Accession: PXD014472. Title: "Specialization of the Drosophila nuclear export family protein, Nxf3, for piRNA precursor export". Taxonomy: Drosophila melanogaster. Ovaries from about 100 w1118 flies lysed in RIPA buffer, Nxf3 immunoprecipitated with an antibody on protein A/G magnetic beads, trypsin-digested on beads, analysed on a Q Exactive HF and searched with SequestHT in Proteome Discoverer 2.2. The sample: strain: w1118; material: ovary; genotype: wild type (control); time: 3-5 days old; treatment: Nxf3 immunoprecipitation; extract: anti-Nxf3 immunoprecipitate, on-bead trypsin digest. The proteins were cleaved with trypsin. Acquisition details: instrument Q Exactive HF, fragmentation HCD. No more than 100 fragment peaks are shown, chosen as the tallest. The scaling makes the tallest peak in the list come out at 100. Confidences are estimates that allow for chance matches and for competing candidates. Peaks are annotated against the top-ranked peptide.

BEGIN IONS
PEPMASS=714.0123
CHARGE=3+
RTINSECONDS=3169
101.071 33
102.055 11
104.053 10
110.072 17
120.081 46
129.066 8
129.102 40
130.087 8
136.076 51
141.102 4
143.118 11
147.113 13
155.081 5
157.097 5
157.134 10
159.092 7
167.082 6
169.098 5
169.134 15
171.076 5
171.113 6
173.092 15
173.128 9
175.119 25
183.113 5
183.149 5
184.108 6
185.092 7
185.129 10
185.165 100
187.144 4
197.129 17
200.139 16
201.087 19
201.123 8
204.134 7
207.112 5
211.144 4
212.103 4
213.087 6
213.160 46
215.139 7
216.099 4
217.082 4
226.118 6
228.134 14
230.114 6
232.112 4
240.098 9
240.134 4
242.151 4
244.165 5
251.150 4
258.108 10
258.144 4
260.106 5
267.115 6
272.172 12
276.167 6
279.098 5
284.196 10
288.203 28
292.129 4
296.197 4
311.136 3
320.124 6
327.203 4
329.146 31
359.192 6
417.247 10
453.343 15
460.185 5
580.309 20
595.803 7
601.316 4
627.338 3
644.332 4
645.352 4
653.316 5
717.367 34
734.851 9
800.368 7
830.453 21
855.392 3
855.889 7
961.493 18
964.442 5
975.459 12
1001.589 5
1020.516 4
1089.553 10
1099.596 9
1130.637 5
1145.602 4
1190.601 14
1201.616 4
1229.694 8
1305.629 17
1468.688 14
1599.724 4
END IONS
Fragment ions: 175.119 (y1 +R), 288.203 (y2 +I), 417.247 (y3 +E), 580.309 (y4 +Y), 717.367 (y5 +H), 359.192 (y5 2+), 830.453 (y6 +L), 961.493 (y7 +M), 1089.553 (y8 +Q), 1190.601 (y9 +T), 595.803 (y9 2+), 1305.629 (y10 +D), 653.316 (y10 2+), 1468.688 (y11 +Y), 734.851 (y11 2+), 1599.724 (y12 +M), 800.368 (y12 2+), 964.442 (y15 2+ +AEQ), 213.160 (b2 +VI), 284.196 (b3 +A), 855.392 (y13-H2O 2+), 855.889 (y13-NH3 2+), 185.165 (a2), 157.134 (int(IA-CO)), 173.092 (int(AE-CO)), 185.129 (int(IA)), 201.087 (int(AE)), 212.103 (int(TQ-H2O)), 217.082 (int(DT)), 230.114 (int(TQ)), 232.112 (int(QM-CO)), 240.098 (int(EQ-H2O)), 251.150 (int(LH)), 258.108 (int(EQ)), 260.106 (int(QM)), 279.098 (int(YD)), 311.136 (int(AEQ-H2O)), 329.146 (int(AEQ)), 460.185 (int(AEQM)), 101.071 (immonium Q), 102.055 (immonium E), 104.053 (immonium M), 110.072 (immonium H), 136.076 (immonium Y)
Best candidate: VIAEQMYDTQMLHYEIR (0.99)
Mods: none
Elemental formula: C94H146N24O29S2
Calculated monoisotopic mass: 2139.0129 Da
Explained intensity: 60%
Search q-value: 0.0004
Protein: Deubiquitinase otu (otu, P10383)
Taxon: Drosophila melanogaster
Precursor neutral mass: 2139.015 Da
Stretches of unproven order: V1-I2, E4-Q5